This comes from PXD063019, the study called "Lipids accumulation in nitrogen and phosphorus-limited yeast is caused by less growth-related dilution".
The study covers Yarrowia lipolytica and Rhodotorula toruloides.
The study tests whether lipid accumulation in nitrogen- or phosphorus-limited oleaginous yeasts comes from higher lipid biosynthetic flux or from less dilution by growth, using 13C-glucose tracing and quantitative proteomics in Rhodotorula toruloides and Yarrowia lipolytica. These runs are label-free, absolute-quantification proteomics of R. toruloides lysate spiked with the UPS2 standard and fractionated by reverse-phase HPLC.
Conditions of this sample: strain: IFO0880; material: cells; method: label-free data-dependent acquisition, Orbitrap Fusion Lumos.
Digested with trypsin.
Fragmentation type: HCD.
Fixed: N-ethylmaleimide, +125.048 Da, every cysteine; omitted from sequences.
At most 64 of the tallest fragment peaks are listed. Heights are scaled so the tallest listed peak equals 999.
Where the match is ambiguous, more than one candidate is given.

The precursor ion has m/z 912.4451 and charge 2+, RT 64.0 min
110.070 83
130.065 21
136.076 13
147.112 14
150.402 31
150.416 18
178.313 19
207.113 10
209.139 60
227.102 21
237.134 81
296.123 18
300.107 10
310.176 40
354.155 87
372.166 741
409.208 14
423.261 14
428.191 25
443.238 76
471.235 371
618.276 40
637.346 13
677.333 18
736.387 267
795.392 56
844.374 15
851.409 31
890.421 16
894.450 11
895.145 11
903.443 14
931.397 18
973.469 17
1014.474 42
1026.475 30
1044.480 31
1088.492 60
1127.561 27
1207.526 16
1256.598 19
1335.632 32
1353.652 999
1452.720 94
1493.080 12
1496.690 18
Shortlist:
1. AYHVPELYDPESIYK (confidence 99%)
Modified residues: none
Elemental formula: C86H122N18O26
Share of listed intensity explained: 91%
Neutral mass: 1822.876 Da
Order not fixed by the main ion series: A1-Y2, P10-S12
Annotated peaks:
  110.070 Imm-H
  136.076 Imm-Y
  147.112 y1
  207.113 a2
  209.139 internal-HV-CO
  227.102 internal-PE
  237.134 internal-HV
  310.176 y2
  354.155 b3-H2O
  372.166 b3
  423.261 y3
  443.238 a4
  471.235 b4
  618.276 internal-PELYD
  677.333 y11++
  736.387 y6
  795.392 y13++
  851.409 y7
  903.443 p-H2O++
  973.469 b8
  1014.474 y8
  1088.492 b9
  1127.561 y9
  1256.598 y10
  1335.632 y11-H2O
  1353.652 y11
  1452.720 y12
  1496.690 b13-H2O